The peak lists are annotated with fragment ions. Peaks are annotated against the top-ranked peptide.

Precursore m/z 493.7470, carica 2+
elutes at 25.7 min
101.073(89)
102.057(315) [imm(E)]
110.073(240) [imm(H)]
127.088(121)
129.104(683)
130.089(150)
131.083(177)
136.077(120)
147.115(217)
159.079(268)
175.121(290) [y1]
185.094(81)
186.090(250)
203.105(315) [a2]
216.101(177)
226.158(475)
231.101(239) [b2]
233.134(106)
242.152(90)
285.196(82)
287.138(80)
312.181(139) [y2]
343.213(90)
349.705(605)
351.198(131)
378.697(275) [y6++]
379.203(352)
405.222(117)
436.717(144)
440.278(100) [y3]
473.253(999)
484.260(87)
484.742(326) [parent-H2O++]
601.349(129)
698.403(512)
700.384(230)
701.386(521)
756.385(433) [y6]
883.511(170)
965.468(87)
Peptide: TESNDKHR, 0.90
Chemical formula: C38H63N15O16
Precursor mass error: +22.0 ppm
Intensity explained: 27%
Bond coverage: 4 of 7
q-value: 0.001
Protein match: Response regulator transcription factor (KII88_01645, A0AB35FXG9)
Position in protein: 123-130
Organism: Leuconostoc gelidum

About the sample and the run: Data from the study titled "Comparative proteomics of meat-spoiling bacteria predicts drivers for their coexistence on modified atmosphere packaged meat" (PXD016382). Recorded for this sample: material: bacterial cells; medium: meat simulation medium; time: exponential growth phase. enzyme=trypsin. Fragmentation was carried out by HCD, with Q Exactive HF-X as the instrument.